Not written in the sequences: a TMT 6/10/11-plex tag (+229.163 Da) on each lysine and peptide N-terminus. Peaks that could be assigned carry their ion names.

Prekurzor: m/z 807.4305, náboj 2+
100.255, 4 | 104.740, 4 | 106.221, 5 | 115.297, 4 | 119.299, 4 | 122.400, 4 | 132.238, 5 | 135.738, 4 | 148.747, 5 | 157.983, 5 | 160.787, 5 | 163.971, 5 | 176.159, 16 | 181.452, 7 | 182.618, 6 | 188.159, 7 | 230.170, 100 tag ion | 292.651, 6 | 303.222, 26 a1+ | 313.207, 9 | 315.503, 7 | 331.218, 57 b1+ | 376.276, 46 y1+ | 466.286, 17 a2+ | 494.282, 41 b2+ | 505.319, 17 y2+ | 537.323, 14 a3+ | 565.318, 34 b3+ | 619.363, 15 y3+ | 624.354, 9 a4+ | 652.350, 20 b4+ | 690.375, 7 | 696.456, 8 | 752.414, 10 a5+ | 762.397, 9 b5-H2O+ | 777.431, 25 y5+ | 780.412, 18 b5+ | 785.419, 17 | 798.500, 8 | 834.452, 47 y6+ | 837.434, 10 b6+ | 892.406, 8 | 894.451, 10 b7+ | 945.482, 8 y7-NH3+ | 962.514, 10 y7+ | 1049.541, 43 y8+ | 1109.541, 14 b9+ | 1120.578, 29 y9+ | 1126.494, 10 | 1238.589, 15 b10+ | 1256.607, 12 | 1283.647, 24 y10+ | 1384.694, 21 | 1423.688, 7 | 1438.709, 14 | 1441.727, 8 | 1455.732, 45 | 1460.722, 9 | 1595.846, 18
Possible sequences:
#1 TYASQGGTNEK (near certain, 99%)
Molecular formula: C63[13C]8H114N16[15N]2O24
Mass error: +0.1 ppm
Bond coverage: 10 of 10
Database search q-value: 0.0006
Source protein: Myeloid derived growth factor (MYDGF, A0A8C0Q4R0)
Organism: Canis lupus
Termini: one end was not made by the enzyme
Order not fixed by the main ion series: none

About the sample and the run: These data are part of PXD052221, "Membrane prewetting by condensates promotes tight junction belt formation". Sample from Canis lupus familiaris. Sample details: strain: MDCK-II. Digest: trypsin. Tandem mass spectra were obtained on Orbitrap Fusion Lumos.